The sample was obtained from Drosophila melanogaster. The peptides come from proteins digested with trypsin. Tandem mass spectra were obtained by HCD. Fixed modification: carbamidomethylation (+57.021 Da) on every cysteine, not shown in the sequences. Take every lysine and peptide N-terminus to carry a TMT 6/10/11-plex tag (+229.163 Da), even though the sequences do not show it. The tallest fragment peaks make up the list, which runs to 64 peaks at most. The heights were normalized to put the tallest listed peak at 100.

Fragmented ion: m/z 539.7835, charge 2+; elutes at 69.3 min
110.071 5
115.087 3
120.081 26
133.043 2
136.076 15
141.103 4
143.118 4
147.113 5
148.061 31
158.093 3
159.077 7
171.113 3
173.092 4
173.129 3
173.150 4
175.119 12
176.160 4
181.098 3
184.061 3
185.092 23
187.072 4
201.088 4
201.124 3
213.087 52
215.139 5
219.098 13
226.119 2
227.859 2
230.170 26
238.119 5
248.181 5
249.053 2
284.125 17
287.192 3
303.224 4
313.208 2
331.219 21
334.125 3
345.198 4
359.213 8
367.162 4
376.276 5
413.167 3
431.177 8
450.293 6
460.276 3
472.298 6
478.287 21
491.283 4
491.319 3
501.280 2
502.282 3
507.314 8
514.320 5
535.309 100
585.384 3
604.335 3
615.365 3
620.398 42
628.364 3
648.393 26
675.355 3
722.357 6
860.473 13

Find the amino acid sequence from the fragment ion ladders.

Charge 2+ and m/z 539.7835 put the neutral mass of the precursor at 1077.552 Da.

Reading the y ions from the C-terminus, with water plus a proton (19.018) as the start:
y1 148.061: +129.043 = E
y2 219.098: +71.037 = A
y3 334.125: +115.027 = D
y4 431.177: +97.052 = P
Final y -> MH+: 647.38 = a stretch of undetermined residues

The b-ion series, read from the N-terminus, with a start of 1.007 (one proton):
b1 331.219: +330.212 = T with the terminal +229.16
b2 478.287: +147.068 = F
b3 535.309: +57.022 = G
b4 648.393: +113.084 = L/I
b6 860.473: +212.080 = a gap, perhaps D + P
The whole peptide (MH+ - H2O) lies 200.08 above the last b ion, matching a gap, perhaps A + E

TFGIPDAE, calculated mass 1077.555 Da, is the peptide that was matched. Caveat: nothing in these steps tells L from I.

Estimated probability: 0.99
Assigned peaks: 148.061 y(1) +E; 219.098 y(2) +A; 334.125 y(3) +D; 431.177 y(4) +P; 331.219 b(1) +T; 478.287 b(2) +F; 535.309 b(3) +G; 648.393 b(4) +I; 860.473 b(6) +PD; 201.088 y(2)-18; 413.167 y(4)-18; 460.276 b(2)-18; 303.224 a(1); 450.293 a(2); 507.314 a(3); 620.398 a(4); 143.118 GI-28 internal; 159.077 DA-28 internal; 171.113 GI internal; 185.092 PD-28 internal; 187.072 DA internal; 213.087 PD internal; 284.125 PDA internal; 120.081 F immonium; 230.170 cleaved tag